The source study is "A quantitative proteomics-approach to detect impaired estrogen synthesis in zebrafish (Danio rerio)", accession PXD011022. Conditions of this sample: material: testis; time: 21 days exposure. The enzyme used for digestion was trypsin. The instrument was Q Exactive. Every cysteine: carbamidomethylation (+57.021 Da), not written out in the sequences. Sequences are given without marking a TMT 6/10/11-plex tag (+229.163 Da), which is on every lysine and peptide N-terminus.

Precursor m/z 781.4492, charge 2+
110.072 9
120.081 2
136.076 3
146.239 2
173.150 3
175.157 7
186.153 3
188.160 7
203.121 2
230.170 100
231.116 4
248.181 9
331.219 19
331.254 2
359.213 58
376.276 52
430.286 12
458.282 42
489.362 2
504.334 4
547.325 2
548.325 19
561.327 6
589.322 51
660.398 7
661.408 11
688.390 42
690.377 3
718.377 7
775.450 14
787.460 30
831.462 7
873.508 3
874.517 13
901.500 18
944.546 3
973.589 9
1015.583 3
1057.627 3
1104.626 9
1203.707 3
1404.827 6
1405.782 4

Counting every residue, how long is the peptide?
Residue count: 10.

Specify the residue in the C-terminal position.
K, lysine.

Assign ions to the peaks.
376.28 y1, 548.33 y3, 661.41 y4, 775.45 y5, 874.52 y6, 973.59 y7, 1104.63 y8, 1203.71 y9, 359.21 b1, 458.28 b2, 589.32 b3, 688.39 b4, 787.46 b5, 901.50 b6, 331.22 a1, 430.29 a2, 561.33 a3, 660.40 a4, 873.51 a6, 203.12 VM-CO internal, 231.12 VM internal, 230.17 cleaved tag

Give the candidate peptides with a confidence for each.
EVMVVNIGDK (99%)

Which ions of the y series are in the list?
y1, y3, y4, y5, y6, y7, y8 and y9.